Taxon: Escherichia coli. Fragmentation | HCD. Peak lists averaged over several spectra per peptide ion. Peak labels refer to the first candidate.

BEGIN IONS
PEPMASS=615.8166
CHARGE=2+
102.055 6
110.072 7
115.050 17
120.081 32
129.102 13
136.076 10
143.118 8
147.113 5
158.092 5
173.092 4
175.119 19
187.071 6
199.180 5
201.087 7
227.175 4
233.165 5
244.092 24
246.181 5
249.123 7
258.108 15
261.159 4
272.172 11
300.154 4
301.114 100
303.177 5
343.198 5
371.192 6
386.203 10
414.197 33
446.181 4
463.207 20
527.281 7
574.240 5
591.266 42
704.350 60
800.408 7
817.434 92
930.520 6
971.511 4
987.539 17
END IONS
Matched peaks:
175.12 → y1 +R
303.18 → y2 +Q
463.21 → y3 +C(cam)
591.27 → y4 +Q
704.35 → y5 +L
817.43 → y6 +L
930.52 → y7 +I
987.54 → y8 +G
115.05 → b1 +(carb)-A
244.09 → b2 +E
301.11 → b3 +G
414.20 → b4 +I
527.28 → b5 +L
158.09 → y1-NH3
446.18 → y3-NH3
574.24 → y4-NH3
800.41 → y6-NH3
386.20 → a4
187.07 → internal EG
199.18 → internal IL-CO
227.18 → internal IL
300.15 → internal EGI
102.06 → Imm-E
Hits:
- (carb)-AEGILLQC(cam)QR (confident)
Modifications: carbamylation on the N-terminus and carbamidomethylation on C8
Elemental formula: C50H87N17O17S
Share of listed intensity explained: 77%
Cleavages seen: 9 of 9
Stretches of unproven order: none